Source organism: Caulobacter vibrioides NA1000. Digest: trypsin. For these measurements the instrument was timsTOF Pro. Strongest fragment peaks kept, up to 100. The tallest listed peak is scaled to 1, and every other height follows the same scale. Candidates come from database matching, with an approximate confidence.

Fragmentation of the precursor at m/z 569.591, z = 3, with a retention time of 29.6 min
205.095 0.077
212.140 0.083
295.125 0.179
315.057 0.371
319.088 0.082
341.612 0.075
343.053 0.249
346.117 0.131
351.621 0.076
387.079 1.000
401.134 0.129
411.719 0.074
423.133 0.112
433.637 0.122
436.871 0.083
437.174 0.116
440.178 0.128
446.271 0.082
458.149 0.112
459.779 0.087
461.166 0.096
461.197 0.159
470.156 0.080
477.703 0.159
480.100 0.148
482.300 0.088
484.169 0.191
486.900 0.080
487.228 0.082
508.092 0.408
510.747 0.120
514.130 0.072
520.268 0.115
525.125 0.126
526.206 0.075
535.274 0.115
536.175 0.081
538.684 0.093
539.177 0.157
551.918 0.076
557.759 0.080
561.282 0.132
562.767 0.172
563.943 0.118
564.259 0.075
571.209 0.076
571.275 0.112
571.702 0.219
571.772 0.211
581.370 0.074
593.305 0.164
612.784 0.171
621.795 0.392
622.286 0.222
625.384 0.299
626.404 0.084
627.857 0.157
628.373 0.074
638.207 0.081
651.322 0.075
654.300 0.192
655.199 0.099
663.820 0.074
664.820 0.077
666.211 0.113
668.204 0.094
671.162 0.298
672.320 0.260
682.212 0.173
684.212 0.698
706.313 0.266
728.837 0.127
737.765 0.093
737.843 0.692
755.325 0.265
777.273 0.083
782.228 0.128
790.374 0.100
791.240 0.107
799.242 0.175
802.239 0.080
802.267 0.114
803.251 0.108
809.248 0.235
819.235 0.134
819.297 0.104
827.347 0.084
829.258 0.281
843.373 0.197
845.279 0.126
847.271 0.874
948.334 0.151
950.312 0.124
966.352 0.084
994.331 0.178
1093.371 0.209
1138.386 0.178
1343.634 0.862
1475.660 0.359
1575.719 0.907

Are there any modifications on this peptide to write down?
No modification to report.

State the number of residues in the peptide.
Length: 15 residues.

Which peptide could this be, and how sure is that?
MTMTTLGQHGDDMLR, 99%

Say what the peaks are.
y6 706.313, y7 843.373, y10^2 571.275, y11^2 621.795, y12 1343.634, y12^2 672.320, y13^2 737.843, y14 1575.719, y8-17^2 477.703, y10-17^2 562.767, y11-18^2 612.784, y13-18^2 728.837

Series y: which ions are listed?
y6, y7, y10, y11, y12, y13 and y14.